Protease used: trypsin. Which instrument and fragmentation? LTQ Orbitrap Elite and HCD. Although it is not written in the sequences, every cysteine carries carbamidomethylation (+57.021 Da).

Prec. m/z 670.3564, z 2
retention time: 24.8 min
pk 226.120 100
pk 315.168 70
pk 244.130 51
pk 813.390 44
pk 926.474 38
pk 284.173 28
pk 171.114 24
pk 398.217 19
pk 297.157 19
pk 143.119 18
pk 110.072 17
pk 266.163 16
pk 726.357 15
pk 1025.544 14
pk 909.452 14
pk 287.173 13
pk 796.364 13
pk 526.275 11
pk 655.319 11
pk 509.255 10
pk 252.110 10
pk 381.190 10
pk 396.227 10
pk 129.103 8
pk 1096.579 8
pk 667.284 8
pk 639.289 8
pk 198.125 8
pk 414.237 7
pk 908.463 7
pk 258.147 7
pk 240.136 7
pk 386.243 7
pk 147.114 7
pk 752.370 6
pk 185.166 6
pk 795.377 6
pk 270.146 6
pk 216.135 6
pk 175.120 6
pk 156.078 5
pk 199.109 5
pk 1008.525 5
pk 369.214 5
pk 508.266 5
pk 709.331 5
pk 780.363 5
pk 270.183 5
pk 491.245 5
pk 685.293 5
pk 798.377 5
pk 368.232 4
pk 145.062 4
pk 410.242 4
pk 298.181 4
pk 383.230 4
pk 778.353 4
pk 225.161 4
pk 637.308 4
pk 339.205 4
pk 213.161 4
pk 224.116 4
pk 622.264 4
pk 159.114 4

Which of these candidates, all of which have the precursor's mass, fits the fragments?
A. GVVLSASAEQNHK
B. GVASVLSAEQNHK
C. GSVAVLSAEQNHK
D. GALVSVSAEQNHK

C: GSVAVLSAEQNHK. Count of matched b and y ions: 7 for A, 11 for B, 14 for C and 7 for D.

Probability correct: 99%
Marked peaks: y1 at 147.114; y2 at 284.173; y3 at 398.217; y4 at 526.275; y5 at 655.319; y6 at 726.357; y7 at 813.390; y8 at 926.474; y9 at 1025.544; y10 at 1096.579; b2 at 145.062; b3 at 244.130; b4 at 315.168; b5 at 414.237; y1-H2O at 129.103; y2-H2O at 266.163; y3-NH3 at 381.190; y4-H2O at 508.266; y4-NH3 at 509.255; y5-H2O at 637.308; y6-NH3 at 709.331; y7-H2O at 795.377; y7-NH3 at 796.364; y8-H2O at 908.463; y8-NH3 at 909.452; y9-NH3 at 1008.525; b3-H2O at 226.120; b4-H2O at 297.157; b5-H2O at 396.227; a3 at 216.135; a4 at 287.173; a5 at 386.243; internal-VA-CO at 143.119; internal-VA at 171.114; internal-VL-CO at 185.166; internal-VL at 213.161; internal-NH-CO at 224.116; internal-SVA-H2O at 240.136; internal-NH at 252.110; internal-SVA at 258.147; internal-VAV at 270.183; imm. H at 110.072